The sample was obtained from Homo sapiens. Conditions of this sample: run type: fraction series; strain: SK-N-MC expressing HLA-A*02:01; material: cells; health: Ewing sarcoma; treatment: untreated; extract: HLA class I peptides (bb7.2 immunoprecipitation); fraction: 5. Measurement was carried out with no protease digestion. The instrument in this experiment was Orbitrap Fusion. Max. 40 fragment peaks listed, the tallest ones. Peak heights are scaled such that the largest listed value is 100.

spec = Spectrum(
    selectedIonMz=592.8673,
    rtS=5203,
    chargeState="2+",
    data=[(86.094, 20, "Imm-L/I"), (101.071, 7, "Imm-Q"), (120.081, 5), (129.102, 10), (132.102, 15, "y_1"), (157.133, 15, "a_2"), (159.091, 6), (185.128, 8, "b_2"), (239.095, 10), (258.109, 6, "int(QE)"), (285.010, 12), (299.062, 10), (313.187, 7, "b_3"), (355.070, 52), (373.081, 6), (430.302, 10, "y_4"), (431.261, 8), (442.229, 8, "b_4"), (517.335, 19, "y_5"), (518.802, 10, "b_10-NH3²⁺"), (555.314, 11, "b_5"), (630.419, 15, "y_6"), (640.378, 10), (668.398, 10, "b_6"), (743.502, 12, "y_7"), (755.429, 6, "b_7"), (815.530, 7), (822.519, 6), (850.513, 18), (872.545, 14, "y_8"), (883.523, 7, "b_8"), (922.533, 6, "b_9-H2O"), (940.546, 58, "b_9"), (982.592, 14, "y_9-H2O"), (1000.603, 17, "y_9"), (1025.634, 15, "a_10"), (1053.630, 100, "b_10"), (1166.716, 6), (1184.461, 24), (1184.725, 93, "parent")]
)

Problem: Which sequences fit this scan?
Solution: {"ALQELLSKGLI": 0.99}

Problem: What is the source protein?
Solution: Small ribosomal subunit protein eS25 (RPS25, P62851), residues 87 to 97.

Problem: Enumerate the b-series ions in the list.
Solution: b2, b3, b4, b5, b6, b7, b8, b9 and b10.

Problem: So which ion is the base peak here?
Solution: For m/z 1053.630, the assignment is b_10: the first 10 residues (ALQELLSKGL), charge 1+.